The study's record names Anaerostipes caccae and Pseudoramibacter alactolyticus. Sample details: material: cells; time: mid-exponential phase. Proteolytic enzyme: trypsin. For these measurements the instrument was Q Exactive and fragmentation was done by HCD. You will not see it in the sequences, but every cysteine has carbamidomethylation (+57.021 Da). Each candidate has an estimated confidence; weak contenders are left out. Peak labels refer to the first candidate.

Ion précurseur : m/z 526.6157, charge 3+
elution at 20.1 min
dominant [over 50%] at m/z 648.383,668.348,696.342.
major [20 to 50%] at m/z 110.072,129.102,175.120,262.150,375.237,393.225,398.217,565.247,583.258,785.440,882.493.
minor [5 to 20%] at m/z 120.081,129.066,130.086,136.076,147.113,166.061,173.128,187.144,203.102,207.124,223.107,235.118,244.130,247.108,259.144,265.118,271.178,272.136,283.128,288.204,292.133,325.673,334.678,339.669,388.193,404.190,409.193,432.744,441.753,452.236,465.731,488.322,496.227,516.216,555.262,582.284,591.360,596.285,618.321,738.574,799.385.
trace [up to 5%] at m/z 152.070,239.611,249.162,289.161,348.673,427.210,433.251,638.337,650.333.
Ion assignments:
175.120  y1
288.204  y2
591.360  y5
648.383  y6
785.440  y7
393.225  y7(2+)
882.493  y8
441.753  y8(2+)
272.136  b2
409.193  b3
496.227  b4
583.258  b5
292.133  b5(2+)
696.342  b6
348.673  b6(2+)
465.731  b8(2+)
596.285  b11(2+)
271.178  y2-NH3
239.611  b4-H2O(2+)
565.247  b5-H2O
283.128  b5-H2O(2+)
339.669  b6-H2O(2+)
388.193  b7-H2O(2+)
555.262  a5
668.348  a6
207.124  internal PH-CO
235.118  internal PH
110.072  Imm-H
120.081  Imm-F
Best candidate: RDHSSIPHGGFVLR - 0.99
Molecular formula: C69H108N24O19
Theoretical neutral mass: 1576.8223 Da
Precursor error: +1.9 ppm
Explained intensity: 65%
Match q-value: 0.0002
Source protein: Meso-diaminopimelate D-dehydrogenase (ANACAC_02722, B0MGK4)
Species: Anaerostipes caccae
Stretches of unproven order: R1-D2, G10-F11